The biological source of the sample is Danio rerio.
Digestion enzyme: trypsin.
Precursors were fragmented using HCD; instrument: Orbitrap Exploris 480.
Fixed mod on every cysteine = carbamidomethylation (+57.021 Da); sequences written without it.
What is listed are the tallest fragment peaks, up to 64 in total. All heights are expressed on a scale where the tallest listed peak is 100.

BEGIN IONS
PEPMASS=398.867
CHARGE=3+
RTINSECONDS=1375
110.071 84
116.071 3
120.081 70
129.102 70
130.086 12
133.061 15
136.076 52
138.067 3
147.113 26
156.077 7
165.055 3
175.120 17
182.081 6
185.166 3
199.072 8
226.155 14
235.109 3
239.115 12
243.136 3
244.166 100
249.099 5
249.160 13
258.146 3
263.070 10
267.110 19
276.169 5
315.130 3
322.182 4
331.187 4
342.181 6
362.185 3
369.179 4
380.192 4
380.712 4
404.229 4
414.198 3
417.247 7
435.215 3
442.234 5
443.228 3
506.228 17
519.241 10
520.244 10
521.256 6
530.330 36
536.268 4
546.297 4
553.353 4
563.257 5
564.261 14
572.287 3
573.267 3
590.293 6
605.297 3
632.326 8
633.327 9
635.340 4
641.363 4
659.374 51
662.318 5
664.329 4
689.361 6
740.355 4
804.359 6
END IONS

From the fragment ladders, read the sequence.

Charge 3+ and m/z 398.867 put the neutral mass of the precursor at 1193.579 Da.

We read the y series from the C-terminus, starting from water plus a proton (19.018):
y1 147.113: +128.095 = K
y2 244.166: +97.053 = P
y4 506.228: +262.062 = a gap that could be D + M(+15.99), or M + M
y5 605.297: +99.069 = V
y6 662.318: +57.021 = G
End of the y ladder to MH+: 532.27 = residues left unassigned

b-ion ladder, read starting at the N-terminus, from a single proton (1.007):
b2 276.169: +275.162 = a gap that could be F + K
b3 404.229: +128.060 = Q
b? 590.293: +186.064 = a gap that could be W, or A + D, or E + G
b? 689.361: +99.068 = V

Given the precursor mass, the b ion at 404.229 and the y ion at 662.318 break bonds that are 129.05 apart: E

These steps get as far as [gap 275.162]QEGV[gap 262.062]PK, leaving the gaps open.

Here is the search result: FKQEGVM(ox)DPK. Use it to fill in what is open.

FK weighs 275.163, for the gap of 275.162.
M(ox)D weighs 262.062, for the gap of 262.062.
Peptide mass: 1193.575 Da (calculated).

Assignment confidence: 0.99
Fragment ions:
y2	244.166
imm F	120.081
y1-H2O	129.102
y1	147.113
y4	506.228
y2-H2O	226.155
y1-NH3	130.086
b5	590.293
b6	689.361
b2	276.169
y6	662.318
b3	404.229
int KQEG	443.228
b5-NH3	573.267
int QEGV	414.198
b5-H2O	572.287
y5	605.297
int QEG	315.130